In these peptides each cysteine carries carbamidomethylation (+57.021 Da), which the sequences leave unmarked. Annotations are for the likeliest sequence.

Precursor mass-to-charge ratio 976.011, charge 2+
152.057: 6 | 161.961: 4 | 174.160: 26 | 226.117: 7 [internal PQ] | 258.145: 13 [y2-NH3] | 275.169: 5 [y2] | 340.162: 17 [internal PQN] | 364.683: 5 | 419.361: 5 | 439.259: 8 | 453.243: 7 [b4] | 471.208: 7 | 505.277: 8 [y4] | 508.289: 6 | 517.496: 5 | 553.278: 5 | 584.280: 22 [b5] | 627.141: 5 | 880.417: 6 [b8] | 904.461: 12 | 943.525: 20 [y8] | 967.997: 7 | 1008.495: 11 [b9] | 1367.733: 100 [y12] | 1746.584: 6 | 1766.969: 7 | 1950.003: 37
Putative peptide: LPQNMPQAQPIIDMVQK, probability 90%
PTMs: none; Molecular formula: C85H143N23O25S2; Organism: Caenorhabditis elegans; Residues the ladder does not order: L1-N4, P6-A8, P10-D13, M14-V15, Q16-K17

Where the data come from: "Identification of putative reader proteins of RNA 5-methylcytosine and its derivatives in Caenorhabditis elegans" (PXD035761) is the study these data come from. Sample: Caenorhabditis elegans. Sample conditions: material: whole worm lysate, RNA bait pulldown; time: gravid adult; medium: NGM plates with E. coli HB101. The peptides come from proteins digested with trypsin. Measurements were performed with Q Exactive as the instrument. Note that fragments of known charge are reported as if singly charged.